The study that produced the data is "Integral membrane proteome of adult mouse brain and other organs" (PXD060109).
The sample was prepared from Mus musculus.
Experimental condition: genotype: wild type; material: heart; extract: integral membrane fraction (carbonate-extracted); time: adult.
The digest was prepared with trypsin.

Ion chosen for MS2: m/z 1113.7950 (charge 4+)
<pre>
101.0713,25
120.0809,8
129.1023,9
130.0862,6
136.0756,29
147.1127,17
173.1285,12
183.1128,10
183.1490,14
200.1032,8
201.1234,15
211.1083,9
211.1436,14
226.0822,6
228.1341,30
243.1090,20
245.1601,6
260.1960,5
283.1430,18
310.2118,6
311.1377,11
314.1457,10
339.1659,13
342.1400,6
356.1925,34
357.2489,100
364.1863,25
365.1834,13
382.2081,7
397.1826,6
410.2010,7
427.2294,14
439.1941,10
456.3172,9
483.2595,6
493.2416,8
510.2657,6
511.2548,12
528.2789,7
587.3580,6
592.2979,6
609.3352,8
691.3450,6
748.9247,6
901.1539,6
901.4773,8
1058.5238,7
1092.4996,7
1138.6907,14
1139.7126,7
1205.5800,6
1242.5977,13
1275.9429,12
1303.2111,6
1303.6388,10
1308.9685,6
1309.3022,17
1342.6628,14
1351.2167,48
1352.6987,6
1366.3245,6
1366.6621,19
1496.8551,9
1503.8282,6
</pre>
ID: LNQATVTSNRPGLFYGQC[Carbamidomethyl]SEIC[Carbamidomethyl]GSNH[Carbamidomethyl]SFMPIVLEMVPLK [doubtful]
Assignments: 357.2489 is y3, 356.1925 is b3, 228.1341 is b2, 136.0756 is Imm-Y, 101.0713 is Imm-Q, 243.1090 is int. NQ, 1366.6621 is y36^3 M+1, 283.1430 is int. FY-28, 1309.3022 is y34^3 M+1, 147.1127 is y1, 201.1234 is int. TV, 211.1436 is int. PI, 183.1490 is int. PI-28, 1138.6907 is y10, 427.2294 is b4, 339.1659 is b3-17, 1275.9429 is y33^3, 511.2548 is b5-17, 173.1285 is int. TV-28, 311.1377 is int. FY, 183.1128 is int. TV-18, 314.1457 is int. NQA, 456.3172 is y4, 129.1023 is y1-18, 211.1083 is b2-17, 200.1032 is int. QA, 609.3352 is b6-18, 120.0809 is Imm-F, 410.2010 is b4-17, 1058.5238 is y18^2, 528.2789 is b5, 1503.8282 is y13, 510.2657 is b5-18, 1308.9685 is y34^3, 1366.3245 is y36^3, 310.2118 is int. PIV, 130.0862 is y1-17, 587.3580 is y5, 260.1960 is y2